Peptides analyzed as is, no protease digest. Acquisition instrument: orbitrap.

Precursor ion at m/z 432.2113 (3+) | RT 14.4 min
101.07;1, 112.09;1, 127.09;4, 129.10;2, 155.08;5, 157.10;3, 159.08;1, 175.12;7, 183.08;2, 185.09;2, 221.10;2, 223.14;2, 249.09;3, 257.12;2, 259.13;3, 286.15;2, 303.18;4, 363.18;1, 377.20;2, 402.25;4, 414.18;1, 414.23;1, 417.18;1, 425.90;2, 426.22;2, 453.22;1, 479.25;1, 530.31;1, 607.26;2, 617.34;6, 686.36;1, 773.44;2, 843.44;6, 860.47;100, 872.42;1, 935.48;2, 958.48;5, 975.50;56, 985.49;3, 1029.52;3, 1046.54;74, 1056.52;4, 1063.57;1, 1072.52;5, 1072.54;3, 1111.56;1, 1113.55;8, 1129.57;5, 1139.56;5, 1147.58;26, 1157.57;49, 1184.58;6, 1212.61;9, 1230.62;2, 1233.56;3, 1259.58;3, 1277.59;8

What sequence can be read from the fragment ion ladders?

The precursor ion at m/z 432.2113 carries charge 3+, so its neutral mass is 1293.612 Da.

From the C-terminus, the y series, with water plus one proton (19.018) as its origin:
y1 175.12: +156.10 = R
y2 303.18: +128.06 = Q
y3 402.25: +99.07 = V
y4 530.31: +128.06 = Q
y5 617.34: +87.03 = S
y6 773.44: +156.10 = R
y7 860.47: +87.03 = S
y8 975.50: +115.03 = D
y9 1046.54: +71.04 = A
y10 1147.58: +101.04 = T
Subtracting the last y ion from MH+: 147.04 = M(+15.99)

Peptide match M[Oxidation]TADSRSQVQR; calc. mass 1293.610 Da.

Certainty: confident, 99%
Ion assignments: 101.07 imm Q | 112.09 imm R-NH3 | 175.12 y1 | 185.09 b2-CH4SO | 221.10 a2 | 249.09 b2 | 286.15 y2-NH3 | 303.18 y2 | 402.25 y3 | 479.25 y8-H2O(2+) | 530.31 y4 | 617.34 y5 | 773.44 y6 | 843.44 y7-NH3 | 860.47 y7 | 958.48 y8-NH3 | 975.50 y8 | 1029.52 y9-NH3 | 1046.54 y9 | 1129.57 y10-H2O | 1147.58 y10